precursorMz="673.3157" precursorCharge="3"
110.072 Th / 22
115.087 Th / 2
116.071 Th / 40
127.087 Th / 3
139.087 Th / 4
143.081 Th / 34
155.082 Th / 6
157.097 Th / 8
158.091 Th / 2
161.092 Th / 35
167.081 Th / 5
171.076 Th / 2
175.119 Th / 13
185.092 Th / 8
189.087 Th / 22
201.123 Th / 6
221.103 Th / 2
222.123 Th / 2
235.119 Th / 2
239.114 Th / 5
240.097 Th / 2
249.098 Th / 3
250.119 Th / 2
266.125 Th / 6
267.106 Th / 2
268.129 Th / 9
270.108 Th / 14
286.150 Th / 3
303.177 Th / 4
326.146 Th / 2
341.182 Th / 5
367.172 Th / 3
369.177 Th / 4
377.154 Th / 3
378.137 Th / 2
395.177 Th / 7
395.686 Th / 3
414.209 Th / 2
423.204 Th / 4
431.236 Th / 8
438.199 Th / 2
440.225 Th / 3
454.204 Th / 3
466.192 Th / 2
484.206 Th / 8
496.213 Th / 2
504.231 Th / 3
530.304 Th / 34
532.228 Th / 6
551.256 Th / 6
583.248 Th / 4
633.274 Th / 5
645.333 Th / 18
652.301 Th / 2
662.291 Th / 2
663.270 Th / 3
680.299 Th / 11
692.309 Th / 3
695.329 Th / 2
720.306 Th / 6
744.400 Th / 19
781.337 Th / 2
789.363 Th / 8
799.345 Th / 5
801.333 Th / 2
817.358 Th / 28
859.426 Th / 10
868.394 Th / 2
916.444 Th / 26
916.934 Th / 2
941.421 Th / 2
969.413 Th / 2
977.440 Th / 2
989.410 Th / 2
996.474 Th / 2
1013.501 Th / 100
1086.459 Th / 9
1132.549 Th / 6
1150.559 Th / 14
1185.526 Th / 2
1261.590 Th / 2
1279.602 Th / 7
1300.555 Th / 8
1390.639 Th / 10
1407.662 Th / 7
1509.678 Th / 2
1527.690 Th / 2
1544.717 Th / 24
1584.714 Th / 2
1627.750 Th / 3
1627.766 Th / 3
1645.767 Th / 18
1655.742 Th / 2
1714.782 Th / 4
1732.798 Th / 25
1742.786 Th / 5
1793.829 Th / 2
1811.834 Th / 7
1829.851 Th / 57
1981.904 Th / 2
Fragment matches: 1013.501 -> y9 | 1829.851 -> y16 | 161.092 -> a2 | 530.304 -> y4 | 916.444 -> y8 | 1732.798 -> y15 | 1544.717 -> y13 | 110.072 -> immonium H | 189.087 -> b2 | 744.400 -> y6 | 645.333 -> y5 | 1645.767 -> y14 | 1150.559 -> y10 | 270.108 -> int PGD | 175.119 -> y1 | 680.299 -> int PSTHQE | 1390.639 -> y12-NH3 | 859.426 -> y7 | 268.129 -> b3-H2O | 484.206 -> int PGDVD | 157.097 -> int PS-CO | 431.236 -> y3 | 185.092 -> int PS | 1279.602 -> y11 | 1407.662 -> y12 | 1811.834 -> y16-H2O | 532.228 -> int HQEH | 551.256 -> int PSTHQ | 1132.549 -> y10-H2O | 266.125 -> int HQ | 155.082 -> int PG | 167.081 -> int PS-H2O | 239.114 -> int TH | 1714.782 -> y15-H2O | 303.177 -> y2 | 369.177 -> int PGDV | 454.204 -> int STHQ | 367.172 -> int THQ | 249.098 -> int EH-H2O | 286.150 -> y2-NH3 | 1627.750 -> y14-H2O | 127.087 -> int PG-CO | 1261.590 -> y11-H2O | 695.329 -> y12-H2O^2 | 267.106 -> int EH | 235.119 -> int HP | 221.103 -> int TH-H2O | 326.146 -> int STH | 996.474 -> y9-NH3 | 496.213 -> int THQE | 171.076 -> b2-H2O | 158.091 -> y1-NH3 | 414.209 -> y3-NH3 | 1527.690 -> y13-NH3
Plausible peptides: {"STPSTHQEHPGDVDVQQR": "very high"}
Modified residues: none
Monoisotopic mass: 2016.9249 Da
Matched intensity: 72%
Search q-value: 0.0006
Source protein: Piwi-like protein Siwi (LOC118265711, A0A2H1VJ96)
Protein's organism: Spodoptera frugiperda
Residues whose order the peaks leave open: S1-T2

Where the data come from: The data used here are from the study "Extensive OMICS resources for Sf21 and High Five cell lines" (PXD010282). Organisms in this study: Spodoptera frugiperda and Trichoplusia ni. Sample details: strain: Sf21; material: cells; extract: tryptic peptides, high pH reversed-phase prefractionated; method: MaxQuant Andromeda peak list, HCD FTMS. The digestion used trypsin. Peaks come from MaxQuant's processed lists, in which most multiply charged fragments are given as 1+.